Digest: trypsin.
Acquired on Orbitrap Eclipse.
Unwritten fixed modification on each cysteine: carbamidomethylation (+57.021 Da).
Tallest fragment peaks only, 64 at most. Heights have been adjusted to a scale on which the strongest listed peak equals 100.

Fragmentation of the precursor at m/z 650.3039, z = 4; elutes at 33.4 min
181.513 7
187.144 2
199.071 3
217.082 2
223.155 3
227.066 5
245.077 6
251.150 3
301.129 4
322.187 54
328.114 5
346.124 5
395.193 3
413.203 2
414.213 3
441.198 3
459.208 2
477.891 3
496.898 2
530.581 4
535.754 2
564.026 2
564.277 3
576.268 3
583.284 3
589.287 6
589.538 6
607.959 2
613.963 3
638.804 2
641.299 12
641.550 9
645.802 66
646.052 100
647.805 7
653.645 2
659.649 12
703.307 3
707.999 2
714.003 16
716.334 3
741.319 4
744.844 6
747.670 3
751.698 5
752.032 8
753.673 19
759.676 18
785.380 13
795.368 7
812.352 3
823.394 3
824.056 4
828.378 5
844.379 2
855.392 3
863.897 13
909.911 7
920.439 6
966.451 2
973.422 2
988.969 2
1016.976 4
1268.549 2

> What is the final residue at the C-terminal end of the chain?
R, arginine.

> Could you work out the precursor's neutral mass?
A neutral mass of 2597.186 Da follows from (m/z − 1.00728) × 4.

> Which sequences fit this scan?
EDTLYHIHTGHEADRPTTSDFR, confident, 99%

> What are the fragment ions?
mz,ion
646.05,p-NH3⁴⁺
645.80,p-H2O⁴⁺
322.19,y2
759.68,b20³⁺
714.00,y18³⁺
863.90,y15²⁺
785.38,y20³⁺
659.65,y17³⁺
752.03,y19³⁺ 13C
795.37,y14²⁺
647.81,y11²⁺
744.84,y13²⁺
920.44,y16²⁺
589.54,y20⁴⁺ 13C
245.08,b2
589.29,y20⁴⁺
328.11,b3-H2O
751.70,y19³⁺
346.12,b3
227.07,b2-H2O
530.58,y14³⁺
301.13,YH internal
741.32,b6-H2O
613.96,y16³⁺
716.33,y12²⁺
414.21,LYH internal
441.20,b4-H2O
823.39,y7
477.89,y12³⁺
576.27,y15³⁺
223.16,HI-CO internal
583.28,y10²⁺
564.28,y19⁴⁺ 13C
251.15,HI internal
855.39,y15-NH3²⁺
496.90,y13³⁺
217.08,a2
638.80,y11-H2O²⁺
564.03,y19⁴⁺
988.97,y17²⁺
459.21,b4